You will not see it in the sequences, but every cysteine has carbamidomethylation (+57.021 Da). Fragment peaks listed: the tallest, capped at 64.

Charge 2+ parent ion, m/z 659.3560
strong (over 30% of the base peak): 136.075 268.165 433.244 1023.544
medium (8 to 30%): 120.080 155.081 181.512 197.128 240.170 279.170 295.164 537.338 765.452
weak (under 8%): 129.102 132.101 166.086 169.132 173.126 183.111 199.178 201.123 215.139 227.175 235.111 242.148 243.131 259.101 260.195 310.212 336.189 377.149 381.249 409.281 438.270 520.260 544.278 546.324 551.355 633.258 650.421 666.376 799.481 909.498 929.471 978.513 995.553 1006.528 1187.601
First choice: VPVLQLDSGNYL
Estimated probability: 99%
Could also be: -
Theoretical neutral mass: 1316.6976 Da
Precursor error: -0.1 ppm
Protein's organism: Homo sapiens
Neutral mass: 1316.697 Da
Specificity: one end was not made by the enzyme
Residues the ladder does not order: V1-P2, V3-L4, S8-G9
Matched peaks: 136.075 = imm(Y), 1023.544 = b10, 537.338 = b5, 295.164 = y2, 765.452 = b7, 197.128 = b2, 551.355 = internal PVLQL, 909.498 = b9, 650.421 = b6, 132.101 = y1, 310.212 = internal PVL, 409.281 = b4, 666.376 = internal PVLQLD, 438.270 = internal PVLQ, 995.553 = a10, 259.101 = internal SGN, 169.132 = a2

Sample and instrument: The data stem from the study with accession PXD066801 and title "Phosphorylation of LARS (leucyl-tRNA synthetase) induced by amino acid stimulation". The origin of the sample is Homo sapiens. The study asks which post-translational modifications leucyl-tRNA synthetase (LARS) acquires when cells are stimulated with amino acids, linked to its lysosomal, mTORC1-activating role. FLAG-tagged LARS expressed in HEK293T cells was affinity-purified after 24 h amino acid starvation or after 1 h amino acid restimulation, and the LARS gel band was analysed for phosphorylation. Experimental condition: strain: HEK293T; material: cells; genotype: overexpression of FLAG-tagged LARS; extract: anti-FLAG affinity purification, in-gel digest of LARS band. Proteolysis: trypsin. Instrument for these spectra: Orbitrap Eclipse.